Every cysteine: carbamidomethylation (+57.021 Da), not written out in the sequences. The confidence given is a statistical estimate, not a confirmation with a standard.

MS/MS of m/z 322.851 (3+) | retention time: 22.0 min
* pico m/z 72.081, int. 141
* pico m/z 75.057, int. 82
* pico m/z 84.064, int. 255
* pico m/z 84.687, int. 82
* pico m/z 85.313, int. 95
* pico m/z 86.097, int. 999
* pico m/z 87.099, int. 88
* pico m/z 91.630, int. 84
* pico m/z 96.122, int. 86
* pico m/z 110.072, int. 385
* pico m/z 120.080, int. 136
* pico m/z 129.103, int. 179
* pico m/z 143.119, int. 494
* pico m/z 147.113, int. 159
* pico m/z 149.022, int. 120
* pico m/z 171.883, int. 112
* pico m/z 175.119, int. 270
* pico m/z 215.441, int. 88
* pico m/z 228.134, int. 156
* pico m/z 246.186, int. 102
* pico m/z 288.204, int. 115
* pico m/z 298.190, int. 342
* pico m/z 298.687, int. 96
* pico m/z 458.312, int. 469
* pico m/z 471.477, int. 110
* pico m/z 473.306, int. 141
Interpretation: LEEHGLLR
Reliability: highly likely
Could also be: n/a
Mods: none
Formula: C42H71N13O13
Theoretical neutral mass: 965.5294 Da
Bond coverage: 4 of 7
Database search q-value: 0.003
Protein match: Ribonuclease J (rnj, A0A0H2ZMS9)
Location: 109-116
Organism: Streptococcus pneumoniae
Residues whose order the peaks leave open: L1-E3, G5-L6
What each peak is: 175.119 (y1); 288.204 (y2); 458.312 (y4); 298.190 (y5++); 86.097 (imm. L/I); 110.072 (imm. H); 87.099 (imm. L/I iso1)

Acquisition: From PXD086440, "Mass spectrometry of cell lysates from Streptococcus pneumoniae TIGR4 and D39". The study covers Streptococcus pneumoniae TIGR4 and Streptococcus pneumoniae D39. Sample details: strain: TIGR4; genotype: wild type; material: cell lysate; extract: size-exclusion fractions 4-5, >10 kDa, SDS-PAGE band. Proteins were digested with trypsin. Data acquired on Q Exactive HF.